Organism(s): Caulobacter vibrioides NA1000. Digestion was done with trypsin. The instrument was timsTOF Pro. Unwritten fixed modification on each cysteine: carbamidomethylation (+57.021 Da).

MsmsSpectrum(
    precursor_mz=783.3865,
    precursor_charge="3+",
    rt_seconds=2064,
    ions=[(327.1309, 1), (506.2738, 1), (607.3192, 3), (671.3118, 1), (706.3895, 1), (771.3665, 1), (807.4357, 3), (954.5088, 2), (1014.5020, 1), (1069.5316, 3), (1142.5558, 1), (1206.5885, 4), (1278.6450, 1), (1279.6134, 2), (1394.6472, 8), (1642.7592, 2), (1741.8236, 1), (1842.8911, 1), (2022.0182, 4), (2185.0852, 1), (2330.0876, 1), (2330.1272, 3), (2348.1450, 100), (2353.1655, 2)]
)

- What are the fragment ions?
  506.2738: y4 | 607.3192: y5 +T | 706.3895: y6 +V | 807.4357: y7 +T | 954.5088: y8 +F | 1069.5316: y9 +D | 1206.5885: y10 +H | 2022.0182: y17 | 2185.0852: y18 +Y | 327.1309: b2 +YY | 671.3118: b5 +STR | 1014.5020: b8 +PFV | 1142.5558: b9 +Q | 1279.6134: b10 +H | 1394.6472: b11 +D | 771.3665: b12^2 +F | 1642.7592: b13 +T | 1741.8236: b14 +V | 1842.8911: b15 +T | 2348.1450: parent

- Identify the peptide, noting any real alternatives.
  YYSTRPFVQHDFTVTYAPR
Posterior probability: 99%